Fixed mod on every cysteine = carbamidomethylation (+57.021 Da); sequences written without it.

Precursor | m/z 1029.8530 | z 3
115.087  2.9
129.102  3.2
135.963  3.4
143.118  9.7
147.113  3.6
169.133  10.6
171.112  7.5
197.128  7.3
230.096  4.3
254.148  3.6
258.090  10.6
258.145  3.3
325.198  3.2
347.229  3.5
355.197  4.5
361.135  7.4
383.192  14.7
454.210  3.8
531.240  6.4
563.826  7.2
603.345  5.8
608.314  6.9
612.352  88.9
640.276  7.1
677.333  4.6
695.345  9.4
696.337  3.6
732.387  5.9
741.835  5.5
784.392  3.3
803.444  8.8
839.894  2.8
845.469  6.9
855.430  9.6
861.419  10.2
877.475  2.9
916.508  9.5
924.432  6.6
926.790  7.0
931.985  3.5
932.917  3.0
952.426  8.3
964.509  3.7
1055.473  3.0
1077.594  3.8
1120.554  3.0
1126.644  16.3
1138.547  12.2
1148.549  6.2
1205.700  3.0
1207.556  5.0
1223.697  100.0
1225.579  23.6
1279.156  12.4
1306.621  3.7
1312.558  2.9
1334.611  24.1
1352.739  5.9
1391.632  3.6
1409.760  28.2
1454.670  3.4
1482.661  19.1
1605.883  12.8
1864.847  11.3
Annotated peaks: 129.102 = y1-H2O; 143.118 = a2; 147.113 = y1; 169.133 = int(PV-CO); 171.112 = b2; 197.128 = int(PV); 230.096 = int(PC-CO); 254.148 = int(PVG); 258.090 = int(PC); 258.145 = b3; 325.198 = int(PRA); 347.229 = y3; 361.135 = int(SSAD); 383.192 = int(PVGE); 454.210 = int(PCPV); 531.240 = b6; 563.826 = y11 2+; 603.345 = y6; 608.314 = int(PRAPGE); 612.352 = y12 2+; 640.276 = int(PCPVGE); 732.387 = y7; 741.835 = b15 2+; 784.392 = b8; 803.444 = y16 2+; 839.894 = b17 2+; 845.469 = y8; 855.430 = b9; 916.508 = y9; 931.985 = y18 2+; 1126.644 = y11; 1138.547 = b12; 1223.697 = y12; 1225.579 = b13; 1279.156 = y25 2+; 1352.739 = y13; 1409.760 = y14; 1454.670 = a15; 1482.661 = b15; 1605.883 = y16; 1864.847 = b19
Best candidate: AVSSADPRAPGESPCPVGEPPLALENAASLK 0.99
Formula: C132H215N37O46S; Theoretical neutral mass: 3086.5343 Da; Explained intensity: 80%; Bonds covered: 18 of 30; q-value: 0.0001; Protein's organism: Homo sapiens; Measured neutral mass: 3086.537 Da; Residues the ladder does not order: A1-V2, S4-D6, P7-R8, P10-E12, P14-C15, P16-V17, P21-L22, N26-A28, S29-L30

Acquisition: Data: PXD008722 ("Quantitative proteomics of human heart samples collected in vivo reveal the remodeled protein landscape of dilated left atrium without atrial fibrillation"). The material is from Homo sapiens. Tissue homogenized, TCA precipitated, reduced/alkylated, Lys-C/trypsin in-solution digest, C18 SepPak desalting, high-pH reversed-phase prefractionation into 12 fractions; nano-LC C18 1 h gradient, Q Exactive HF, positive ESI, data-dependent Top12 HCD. Conditions of this sample: material: right atrium biopsy; clinical group: mitral valve regurgitation; fraction: 9. Protease for the digest: trypsin. Which fragmentation method? HCD.